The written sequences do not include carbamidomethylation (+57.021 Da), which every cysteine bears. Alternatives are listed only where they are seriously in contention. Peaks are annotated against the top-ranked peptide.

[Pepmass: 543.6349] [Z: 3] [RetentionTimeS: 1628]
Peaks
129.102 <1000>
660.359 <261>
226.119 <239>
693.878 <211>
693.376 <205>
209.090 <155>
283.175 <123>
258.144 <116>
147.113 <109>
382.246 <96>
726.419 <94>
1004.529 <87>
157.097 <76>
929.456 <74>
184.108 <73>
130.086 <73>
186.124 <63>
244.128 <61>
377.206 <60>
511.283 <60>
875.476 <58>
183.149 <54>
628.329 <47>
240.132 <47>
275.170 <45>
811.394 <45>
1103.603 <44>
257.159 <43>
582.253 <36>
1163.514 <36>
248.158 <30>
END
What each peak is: [(147.113, "y1 +K"), (377.206, "y3 +TE"), (660.359, "y6 +PSV"), (875.476, "y8 +SK"), (1004.529, "y9 +E"), (1103.603, "y10 +V"), (693.376, "y13 2+ +PGK"), (244.128, "b2 +DK"), (129.102, "y1-H2O"), (130.086, "y1-NH3"), (258.144, "y2-H2O"), (226.119, "b2-H2O"), (283.175, "internal KPG"), (382.246, "internal PGKV"), (693.878, "y13 2+ isotope")]
Top candidate: DKPGKVESKPSVTEK (good, 90%)
PTMs: none
Formula: C70H121N19O25
Calculated mass: 1627.8781 Da
Precursor error: +2.9 ppm
Explained intensity: 74%
Cleavages seen: 7 of 14
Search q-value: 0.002
Protein match: Microtubule-associated protein 1B (Map1b, P15205)
Location: 591-605
Measured neutral mass: 1627.883 Da
Residues whose order the peaks leave open: D1-K2, P3-K5, S8-K9, P10-V12, T13-E14

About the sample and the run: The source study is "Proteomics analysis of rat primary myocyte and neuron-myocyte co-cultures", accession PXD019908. Source species: Rattus norvegicus. Digested with trypsin. Analysis was carried out on Q Exactive.